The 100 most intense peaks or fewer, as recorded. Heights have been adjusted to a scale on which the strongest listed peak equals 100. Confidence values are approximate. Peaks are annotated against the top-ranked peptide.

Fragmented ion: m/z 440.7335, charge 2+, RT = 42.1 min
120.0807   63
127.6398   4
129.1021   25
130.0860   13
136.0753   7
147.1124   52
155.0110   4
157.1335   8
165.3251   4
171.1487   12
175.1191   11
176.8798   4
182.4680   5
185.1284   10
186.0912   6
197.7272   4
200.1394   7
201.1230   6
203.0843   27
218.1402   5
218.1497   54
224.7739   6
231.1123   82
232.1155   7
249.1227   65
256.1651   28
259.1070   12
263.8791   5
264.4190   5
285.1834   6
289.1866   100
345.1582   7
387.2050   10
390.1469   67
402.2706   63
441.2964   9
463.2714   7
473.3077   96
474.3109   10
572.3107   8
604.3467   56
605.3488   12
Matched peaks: immonium F = 120.0807 | y_1-H2O = 129.1021 | y_1-NH3 = 130.0860 | y_1 = 147.1124 | internal-AI-CO = 157.1335 | internal-AI = 185.1284 | y_2-H2O = 200.1394 | y_2-NH3 = 201.1230 | internal-MA = 203.0843 | y_2 = 218.1497 | a_2 = 249.1227 | internal-AIA = 256.1651 | b_2-H2O = 259.1070 | y_3 = 289.1866 | internal-MAIA = 387.2050 | b_3-H2O = 390.1469 | y_4 = 402.2706 | y_5 = 473.3077 | y_5 isotope = 474.3109 | y_6 = 604.3467 | y_6 isotope = 605.3488
Potential peptides: {"EFMAIAAK": "99%"}
Modifications: none | Molecular formula: C40H65N9O11S | Backbone bonds with an ion: 6 of 7 | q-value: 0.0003 | Observed mass: 879.452 Da | Residues the ladder does not order: E1-F2

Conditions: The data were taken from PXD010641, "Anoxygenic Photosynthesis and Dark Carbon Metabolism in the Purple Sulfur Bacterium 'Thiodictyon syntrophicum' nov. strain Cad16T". Sample origin: Candidatus Thiodictyon syntrophicum str. Cad16. The sample: strain: Cad16T; genome: GCA_002813775.1; material: cells from in situ dialysis bag culture; medium: autotrophic Pfennig's medium II; setting: Lake Cadagno chemocline, in situ. Proteolysis: trypsin. Note that the data were acquired on Q Exactive with HCD fragmentation.